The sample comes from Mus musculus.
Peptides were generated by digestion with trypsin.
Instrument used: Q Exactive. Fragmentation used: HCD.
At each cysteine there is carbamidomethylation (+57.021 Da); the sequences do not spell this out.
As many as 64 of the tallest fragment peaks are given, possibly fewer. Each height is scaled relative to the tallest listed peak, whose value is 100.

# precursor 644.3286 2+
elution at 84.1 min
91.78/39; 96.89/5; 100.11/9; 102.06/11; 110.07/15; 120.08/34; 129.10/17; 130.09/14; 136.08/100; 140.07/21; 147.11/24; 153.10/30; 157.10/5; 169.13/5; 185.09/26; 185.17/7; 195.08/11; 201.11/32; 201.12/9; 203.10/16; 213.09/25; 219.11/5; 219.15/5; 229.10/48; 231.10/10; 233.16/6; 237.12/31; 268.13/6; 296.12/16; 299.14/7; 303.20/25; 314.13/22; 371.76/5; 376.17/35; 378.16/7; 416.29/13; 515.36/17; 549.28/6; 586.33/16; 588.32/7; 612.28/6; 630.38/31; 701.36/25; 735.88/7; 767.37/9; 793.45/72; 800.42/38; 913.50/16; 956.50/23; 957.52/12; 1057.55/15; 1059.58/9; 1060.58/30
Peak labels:
| m/z | ion |
|---|---|
| 147.11 | y1 +K |
| 303.20 | y3 +GV |
| 416.29 | y4 +L |
| 515.36 | y5 +V |
| 630.38 | y6 +D |
| 793.45 | y7 +Y |
| 956.50 | y8 +Y |
| 1057.55 | y9 +T |
| 231.10 | b2 +ET |
| 129.10 | y1-H2O |
| 130.09 | y1-NH3 |
| 213.09 | b2-H2O |
| 314.13 | b3-H2O |
| 102.06 | a1 |
| 203.10 | a2 |
| 157.10 | internal-GV |
| 378.16 | internal-YDV |
| 136.08 | Imm-Y |
Best hit: ETTYYDVLGVK (confidence 0.99)
Monoisotopic mass: 1286.6394 Da | Precursor error: +2.5 ppm | Matched intensity: 43% | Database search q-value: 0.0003